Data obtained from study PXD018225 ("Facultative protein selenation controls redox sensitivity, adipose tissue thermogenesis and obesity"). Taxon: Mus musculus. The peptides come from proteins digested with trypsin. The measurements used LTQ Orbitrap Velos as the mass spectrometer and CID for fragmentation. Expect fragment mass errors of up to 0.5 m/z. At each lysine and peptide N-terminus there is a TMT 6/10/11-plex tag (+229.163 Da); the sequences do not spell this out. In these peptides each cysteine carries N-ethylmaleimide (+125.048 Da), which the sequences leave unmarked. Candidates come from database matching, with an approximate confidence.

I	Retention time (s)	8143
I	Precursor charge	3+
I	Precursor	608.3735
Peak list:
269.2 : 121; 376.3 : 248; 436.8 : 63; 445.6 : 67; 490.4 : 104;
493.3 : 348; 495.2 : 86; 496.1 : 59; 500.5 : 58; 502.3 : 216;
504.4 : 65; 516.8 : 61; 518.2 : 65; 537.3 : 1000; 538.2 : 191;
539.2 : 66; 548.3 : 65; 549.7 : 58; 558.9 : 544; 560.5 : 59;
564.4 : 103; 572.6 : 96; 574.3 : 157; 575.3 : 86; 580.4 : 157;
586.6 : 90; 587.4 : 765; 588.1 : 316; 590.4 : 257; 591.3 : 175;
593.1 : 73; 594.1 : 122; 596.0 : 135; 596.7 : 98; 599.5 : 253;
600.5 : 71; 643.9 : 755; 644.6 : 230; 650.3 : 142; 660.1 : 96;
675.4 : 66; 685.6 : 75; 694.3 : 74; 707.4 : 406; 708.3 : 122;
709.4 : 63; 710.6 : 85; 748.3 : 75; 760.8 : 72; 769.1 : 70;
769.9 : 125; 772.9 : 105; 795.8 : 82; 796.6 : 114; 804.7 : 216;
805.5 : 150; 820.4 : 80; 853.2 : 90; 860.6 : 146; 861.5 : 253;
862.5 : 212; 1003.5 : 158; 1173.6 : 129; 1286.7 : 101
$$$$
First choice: LLGQ[+0.9840]FTLIGIPPAPR (confidence 0.85)
Mods: deamidation on Q4 | Formula: C84[13C]4H144N19[15N]O21 | Calculated mass: 1822.0919 Da | Share of listed intensity explained: 48% | Cleavages seen: 4 of 14 | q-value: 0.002 | Protein match: Stress-70 protein, mitochondrial (Hspa9, P38647) | Species: Mus musculus | Neutral mass: 1822.099 Da | Residues whose order the peaks leave open: L1-L7, P11-R15
Identified fragments: 537.3 [y5], 587.4 [b9(2+)], 643.9 [b10(2+)], 558.9 [b8(2+)], 707.4 [y7], 493.3 [b7-18(2+)], 502.3 [b7(2+)], 538.2 [y5 isotope], 1003.5 [b7], 650.3 [y6], 1173.6 [b9], 708.3 [y7 isotope], 269.2 [y5(2+)], 1286.7 [b10], 820.4 [y8], 675.4 [y13-18(2+)], 549.7 [b8-18(2+)]